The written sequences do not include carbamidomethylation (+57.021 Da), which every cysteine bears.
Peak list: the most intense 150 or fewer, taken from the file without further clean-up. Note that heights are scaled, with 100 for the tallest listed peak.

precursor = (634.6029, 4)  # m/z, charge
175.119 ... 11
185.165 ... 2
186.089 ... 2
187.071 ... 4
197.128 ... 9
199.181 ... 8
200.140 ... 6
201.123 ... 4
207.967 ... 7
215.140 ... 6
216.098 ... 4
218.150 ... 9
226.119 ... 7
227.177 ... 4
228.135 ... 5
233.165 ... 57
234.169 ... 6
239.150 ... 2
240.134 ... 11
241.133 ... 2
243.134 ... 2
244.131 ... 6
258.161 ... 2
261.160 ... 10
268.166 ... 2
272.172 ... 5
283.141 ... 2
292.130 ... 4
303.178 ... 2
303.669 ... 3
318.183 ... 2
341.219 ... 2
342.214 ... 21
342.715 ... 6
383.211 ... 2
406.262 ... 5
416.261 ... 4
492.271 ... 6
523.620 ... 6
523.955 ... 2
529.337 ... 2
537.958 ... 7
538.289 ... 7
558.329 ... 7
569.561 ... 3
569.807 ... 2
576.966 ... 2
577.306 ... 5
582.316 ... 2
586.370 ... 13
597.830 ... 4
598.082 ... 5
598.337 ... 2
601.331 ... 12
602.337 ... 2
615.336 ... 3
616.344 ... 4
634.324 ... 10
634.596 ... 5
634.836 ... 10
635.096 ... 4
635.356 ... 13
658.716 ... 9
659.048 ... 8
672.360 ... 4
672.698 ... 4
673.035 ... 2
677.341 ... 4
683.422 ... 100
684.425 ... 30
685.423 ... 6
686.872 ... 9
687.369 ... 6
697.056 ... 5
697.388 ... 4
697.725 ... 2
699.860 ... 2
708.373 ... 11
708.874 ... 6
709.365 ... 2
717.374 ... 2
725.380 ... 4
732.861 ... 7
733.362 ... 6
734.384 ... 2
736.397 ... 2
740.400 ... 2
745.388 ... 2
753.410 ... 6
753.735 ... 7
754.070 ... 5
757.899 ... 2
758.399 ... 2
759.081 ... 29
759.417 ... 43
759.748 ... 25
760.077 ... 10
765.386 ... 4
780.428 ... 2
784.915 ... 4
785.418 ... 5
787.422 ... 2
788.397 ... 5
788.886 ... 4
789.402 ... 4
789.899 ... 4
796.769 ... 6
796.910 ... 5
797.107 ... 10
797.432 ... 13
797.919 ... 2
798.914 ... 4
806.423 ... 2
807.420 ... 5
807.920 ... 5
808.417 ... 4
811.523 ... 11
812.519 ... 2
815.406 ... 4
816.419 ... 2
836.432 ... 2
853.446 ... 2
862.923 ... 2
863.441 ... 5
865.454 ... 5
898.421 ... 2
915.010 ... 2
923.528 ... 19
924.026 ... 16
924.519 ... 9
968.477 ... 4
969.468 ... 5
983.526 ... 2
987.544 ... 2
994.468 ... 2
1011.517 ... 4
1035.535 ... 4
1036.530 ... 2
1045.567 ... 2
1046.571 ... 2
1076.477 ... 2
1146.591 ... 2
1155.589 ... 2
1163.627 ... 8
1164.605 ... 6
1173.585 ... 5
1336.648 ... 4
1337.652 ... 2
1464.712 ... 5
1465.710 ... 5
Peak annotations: 175.119 [y1] | 187.071 [int. GE] | 199.181 [int. LL-28] | 227.177 [int. LL] | 233.165 [a2] | 234.169 [a2 13C] | 244.131 [int. DK] | 261.160 [b2] | 268.166 [int. PGL] | 292.130 [int. YQ] | 303.178 [y2] | 318.183 [b3] | 342.214 [y6^2+] | 342.715 [y6^2+ 13C] | 406.262 [y7^2+] | 416.261 [y3] | 529.337 [y4] | 569.561 [y19^4+] | 569.807 [y19^4+ 13C] | 586.370 [y5] | 597.830 [y20^4+] | 598.082 [y20^4+ 13C] | 598.337 [y20^4+ 13C2] | 616.344 [y10^2+] | 634.596 [prec^4+] | 658.716 [y16^3+] | 659.048 [y16^3+ 13C] | 683.422 [y6] | 684.425 [y6 13C] | 685.423 [y6 13C2] | 697.056 [y17^3+] | 697.388 [y17^3+ 13C] | 697.725 [y17^3+ 13C2] | 708.373 [b12-18^2+] | 708.874 [b12-18^2+ 13C] | 717.374 [b12^2+] | 740.400 [y12^2+] | 759.081 [y19^3+] | 759.417 [y19^3+ 13C] | 759.748 [y19^3+ 13C2] | 760.077 [y19^3+ 13C3] | 796.769 [y20^3+] | 797.107 [y20^3+ 13C] | 798.914 [b13^2+] | 811.523 [y7] | 862.923 [b14^2+] | 915.010 [y15-17^2+] | 923.528 [y15^2+] | 924.026 [y15^2+ 13C] | 924.519 [y15^2+ 13C2]
Candidates, best first:
* FLGEDKPLRFTEYQKPGLLQR (high)
PTMs: none
Elemental formula: C117H183N31O32
Calculated monoisotopic mass: 2534.3645 Da
Cleavages seen: 17 of 20

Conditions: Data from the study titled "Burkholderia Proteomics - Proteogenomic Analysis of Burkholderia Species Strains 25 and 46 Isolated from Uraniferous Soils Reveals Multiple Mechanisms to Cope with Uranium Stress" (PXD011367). Sample organism: Burkholderia sp. H5.7(2011). Proteins were subjected to digestion with trypsin. MS used: Q Exactive.